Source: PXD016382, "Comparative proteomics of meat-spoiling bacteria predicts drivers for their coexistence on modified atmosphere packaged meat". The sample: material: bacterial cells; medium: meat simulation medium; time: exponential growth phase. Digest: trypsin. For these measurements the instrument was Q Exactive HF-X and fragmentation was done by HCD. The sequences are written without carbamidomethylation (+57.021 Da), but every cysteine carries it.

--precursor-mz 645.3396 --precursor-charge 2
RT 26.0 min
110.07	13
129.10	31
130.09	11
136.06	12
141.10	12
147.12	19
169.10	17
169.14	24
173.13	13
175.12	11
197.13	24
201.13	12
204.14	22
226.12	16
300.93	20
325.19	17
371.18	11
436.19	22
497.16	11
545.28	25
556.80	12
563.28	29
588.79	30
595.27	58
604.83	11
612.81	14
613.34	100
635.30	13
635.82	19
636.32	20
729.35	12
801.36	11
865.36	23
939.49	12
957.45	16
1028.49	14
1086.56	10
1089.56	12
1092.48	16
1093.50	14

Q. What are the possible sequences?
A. LSNEERPLM(+15.99)GK
How sure: very high, 99%

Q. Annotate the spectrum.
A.
  129.10 y1-H2O
  130.09 y1-NH3
  147.12 y1
  173.13 a2
  201.13 b2
  204.14 y2
  545.28 y9++
  556.80 y10-CH4SO++
  563.28 b10-H2O++
  588.79 y10++
  613.34 precursor-CH4SO++
  729.35 b6
  939.49 b8
  1089.56 y9

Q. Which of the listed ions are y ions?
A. y1, y2, y9 and y10.

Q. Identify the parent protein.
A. Phenylalanine--tRNA ligase alpha subunit (pheS, A0A1D2K9T7, Brochothrix thermosphacta), residues 50 to 60.

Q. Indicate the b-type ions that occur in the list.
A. b2, b6 and b8.

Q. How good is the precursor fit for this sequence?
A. The calculated value is m/z 645.3295, and the resulting error is +15.6 ppm.